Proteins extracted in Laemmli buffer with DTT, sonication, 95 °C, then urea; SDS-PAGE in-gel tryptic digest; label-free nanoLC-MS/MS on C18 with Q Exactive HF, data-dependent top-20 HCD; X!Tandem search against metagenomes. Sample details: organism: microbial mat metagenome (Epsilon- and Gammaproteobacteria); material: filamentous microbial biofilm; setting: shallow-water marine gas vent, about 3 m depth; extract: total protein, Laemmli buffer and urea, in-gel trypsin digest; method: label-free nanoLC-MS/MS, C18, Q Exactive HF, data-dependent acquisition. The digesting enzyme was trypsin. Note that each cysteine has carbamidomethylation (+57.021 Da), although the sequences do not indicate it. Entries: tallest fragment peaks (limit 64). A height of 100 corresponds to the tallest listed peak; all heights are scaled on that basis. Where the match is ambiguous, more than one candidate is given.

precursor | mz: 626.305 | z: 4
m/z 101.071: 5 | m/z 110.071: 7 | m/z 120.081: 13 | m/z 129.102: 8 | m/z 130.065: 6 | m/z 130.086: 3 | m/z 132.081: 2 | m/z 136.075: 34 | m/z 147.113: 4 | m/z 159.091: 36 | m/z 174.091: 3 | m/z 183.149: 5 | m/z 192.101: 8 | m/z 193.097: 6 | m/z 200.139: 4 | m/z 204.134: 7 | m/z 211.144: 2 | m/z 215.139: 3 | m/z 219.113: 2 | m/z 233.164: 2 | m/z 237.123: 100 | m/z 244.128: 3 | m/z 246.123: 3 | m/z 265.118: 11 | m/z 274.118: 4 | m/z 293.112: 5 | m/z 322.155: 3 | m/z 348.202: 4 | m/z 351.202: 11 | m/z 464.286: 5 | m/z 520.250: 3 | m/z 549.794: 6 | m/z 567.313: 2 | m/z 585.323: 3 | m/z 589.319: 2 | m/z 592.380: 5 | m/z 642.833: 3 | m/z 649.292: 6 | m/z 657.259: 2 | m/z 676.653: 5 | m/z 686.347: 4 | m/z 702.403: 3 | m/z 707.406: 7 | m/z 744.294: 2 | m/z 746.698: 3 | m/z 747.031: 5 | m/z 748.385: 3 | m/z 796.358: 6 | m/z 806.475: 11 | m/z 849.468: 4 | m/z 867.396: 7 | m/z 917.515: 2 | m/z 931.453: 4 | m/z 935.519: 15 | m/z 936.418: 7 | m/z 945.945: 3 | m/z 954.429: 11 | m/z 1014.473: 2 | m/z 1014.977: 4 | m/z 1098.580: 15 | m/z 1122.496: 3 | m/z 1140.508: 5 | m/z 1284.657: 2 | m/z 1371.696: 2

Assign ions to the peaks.
147.11 y1, 204.13 y2, 351.20 y3, 464.29 y4, 592.38 y5, 707.41 y6, 806.48 y7, 935.52 y8, 1098.58 y9, 549.79 y9^2+, 1284.66 y10, 642.83 y10^2+, 1371.70 y11, 686.35 y11^2+, 945.95 y16^2+, 1014.47 y17^2+, 676.65 y17^3+, 746.70 y19^3+, 265.12 b2, 129.10 y1-18, 130.09 y1-17, 917.52 y8-18, 237.12 a2, 183.15 internal-PL-28, 211.14 internal-PL, 219.11 internal-FA, 244.13 internal-DK, 246.12 internal-SW-28, 274.12 internal-SW, 293.11 internal-YE, 348.20 internal-PLH, 520.25 internal-PLHGD, 649.29 internal-PLHGDE, 110.07 Imm-H, 120.08 Imm-F, 136.08 Imm-Y, 159.09 Imm-W, 747.03 y19^3+ isotope, 1014.98 y17^2+ isotope

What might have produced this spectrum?
TYPLHGDEFASWYEVDKIFGK, probability 0.99

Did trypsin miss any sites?
Count: 1. Location: after K17.

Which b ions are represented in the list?
b2.

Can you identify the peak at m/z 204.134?
That's y2 at m/z 204.134, in other words the last 2 residues (GK), charge 1+.

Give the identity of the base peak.
m/z 237.123 is a2: the first 2 residues (TY), charge 1+, minus CO.